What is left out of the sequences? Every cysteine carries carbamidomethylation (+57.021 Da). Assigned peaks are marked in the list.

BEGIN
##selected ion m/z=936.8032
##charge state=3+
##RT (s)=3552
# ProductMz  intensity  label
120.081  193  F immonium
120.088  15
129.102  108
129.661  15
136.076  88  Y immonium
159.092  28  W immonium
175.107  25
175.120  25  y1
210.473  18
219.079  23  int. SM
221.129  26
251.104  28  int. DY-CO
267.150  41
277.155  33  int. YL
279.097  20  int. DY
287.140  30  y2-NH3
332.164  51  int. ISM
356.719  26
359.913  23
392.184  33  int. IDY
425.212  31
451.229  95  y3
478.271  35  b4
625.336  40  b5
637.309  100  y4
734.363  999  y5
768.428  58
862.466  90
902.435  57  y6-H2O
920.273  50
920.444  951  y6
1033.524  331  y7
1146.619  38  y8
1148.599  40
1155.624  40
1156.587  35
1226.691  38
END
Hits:
- KTTFFGGNSISMIDYLIWPWFER (0.90)
Mods: none
Molecular formula: C135H190N30O34S
Explained intensity: 82%
Backbone bonds with an ion: 9 of 22
Protein match: Glutathione S-transferase omega-1 (GSTO1, P78417)
Position in protein: 161-183
Observed mass: 2807.388 Da
Order not fixed by the main ion series: K1-F4, G6-Y15, F21-E22

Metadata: Species of origin: Homo sapiens. Proteins were cut into peptides with trypsin. The method of fragmentation was HCD.